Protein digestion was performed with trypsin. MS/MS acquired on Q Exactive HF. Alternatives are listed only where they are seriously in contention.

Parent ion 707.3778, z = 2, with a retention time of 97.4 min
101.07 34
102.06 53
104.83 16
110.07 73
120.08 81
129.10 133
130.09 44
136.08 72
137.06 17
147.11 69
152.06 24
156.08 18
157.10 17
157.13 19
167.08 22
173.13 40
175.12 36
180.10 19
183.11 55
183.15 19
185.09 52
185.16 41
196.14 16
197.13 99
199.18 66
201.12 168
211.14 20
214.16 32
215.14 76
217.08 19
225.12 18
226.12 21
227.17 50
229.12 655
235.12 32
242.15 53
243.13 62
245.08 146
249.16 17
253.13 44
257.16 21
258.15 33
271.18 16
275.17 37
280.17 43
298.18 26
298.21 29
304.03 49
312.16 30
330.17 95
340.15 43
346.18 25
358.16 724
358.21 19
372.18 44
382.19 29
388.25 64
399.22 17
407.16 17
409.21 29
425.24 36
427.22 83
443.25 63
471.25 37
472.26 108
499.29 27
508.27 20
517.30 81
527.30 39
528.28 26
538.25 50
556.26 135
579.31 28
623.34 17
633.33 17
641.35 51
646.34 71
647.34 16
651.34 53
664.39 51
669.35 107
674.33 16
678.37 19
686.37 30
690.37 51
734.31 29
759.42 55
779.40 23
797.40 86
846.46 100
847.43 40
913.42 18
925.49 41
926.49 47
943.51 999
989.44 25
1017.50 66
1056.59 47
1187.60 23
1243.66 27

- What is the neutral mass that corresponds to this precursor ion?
  1412.741 Da, i.e. (m/z − 1.00728) × 2.

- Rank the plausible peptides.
  LDEIPSIEELQK (high, 99%)

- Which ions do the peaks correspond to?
  147.11 y(1); 275.17 y(2); 388.25 y(3); 517.30 y(4); 646.34 y(5); 759.42 y(6); 846.46 y(7); 943.51 y(8); 472.26 y(8) 2+; 1056.59 y(9); 229.12 b(2); 358.16 b(3); 471.25 b(4); 129.10 y(1)-H2O; 130.09 y(1)-NH3; 257.16 y(2)-H2O; 258.15 y(2)-NH3; 925.49 y(8)-H2O; 926.49 y(8)-NH3; 340.15 b(3)-H2O; 201.12 a(2); 330.17 a(3); 443.25 a(4); 157.10 internal PS-CO; 167.08 internal PS-H2O; 183.15 internal IP-CO; 185.09 internal PS; 211.14 internal IP; 214.16 internal LQ-CO; 215.14 internal EI-CO; 217.08 internal DE-CO; 225.12 internal EI-H2O; 242.15 internal LQ; 243.13 internal EI; 245.08 internal DE; 280.17 internal IPS-H2O; 298.18 internal IPS; 372.18 internal IEE; 427.22 internal EIPS; 556.26 internal PSIEE; 669.35 internal PSIEEL; 101.07 imm Q; 102.06 imm E

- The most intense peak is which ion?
  What appears at m/z 943.51 is y(8), namely the last 8 residues (PSIEELQK), charge 1+.

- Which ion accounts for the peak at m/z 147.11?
  m/z 147.11 represents y(1), namely the last residue (K), charge 1+.